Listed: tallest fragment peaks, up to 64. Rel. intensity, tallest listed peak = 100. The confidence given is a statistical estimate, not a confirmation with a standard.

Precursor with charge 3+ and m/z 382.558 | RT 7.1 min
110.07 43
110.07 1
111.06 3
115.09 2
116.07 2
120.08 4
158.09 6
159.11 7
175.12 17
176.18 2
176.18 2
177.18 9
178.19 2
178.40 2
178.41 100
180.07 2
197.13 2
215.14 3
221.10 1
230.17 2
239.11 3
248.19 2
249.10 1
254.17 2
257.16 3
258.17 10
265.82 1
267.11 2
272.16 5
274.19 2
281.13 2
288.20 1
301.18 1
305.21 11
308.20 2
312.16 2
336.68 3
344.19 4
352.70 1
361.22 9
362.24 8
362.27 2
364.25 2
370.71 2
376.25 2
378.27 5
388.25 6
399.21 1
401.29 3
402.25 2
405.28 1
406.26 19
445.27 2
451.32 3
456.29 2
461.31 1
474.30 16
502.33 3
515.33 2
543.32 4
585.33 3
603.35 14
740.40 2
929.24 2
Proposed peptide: (+304.21)-THEISVR
ID confidence: 0.99
Modifications: a TMTpro tag on the N-terminus | Elemental formula: C43[13C]7H85N13[15N]2O15 | Theoretical neutral mass: 1144.6525 Da | Share of listed intensity explained: 46% | Organism: Homo sapiens | Neutral mass: 1144.652 Da | Stretches of unproven order: none
Peak identities: {"175.12": "y1", "274.19": "y2", "361.22": "y3", "474.30": "y4", "603.35": "y5", "740.40": "y6", "370.71": "y6++", "406.26": "b1", "543.32": "b2", "272.16": "b2++", "336.68": "b3++", "158.09": "y1-NH3", "257.16": "y2-NH3", "344.19": "y3-NH3", "456.29": "y4-H2O", "585.33": "y5-H2O", "378.27": "a1", "515.33": "a2", "239.11": "internal HE-CO", "249.10": "internal HE-H2O", "267.11": "internal HE", "110.07": "Imm-H", "305.21": "whole tag"}

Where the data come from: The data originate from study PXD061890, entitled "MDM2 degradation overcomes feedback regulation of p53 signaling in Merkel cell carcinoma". Biological source: Homo sapiens. Cleavage enzyme: trypsin. Setup: Orbitrap Fusion Lumos, HCD.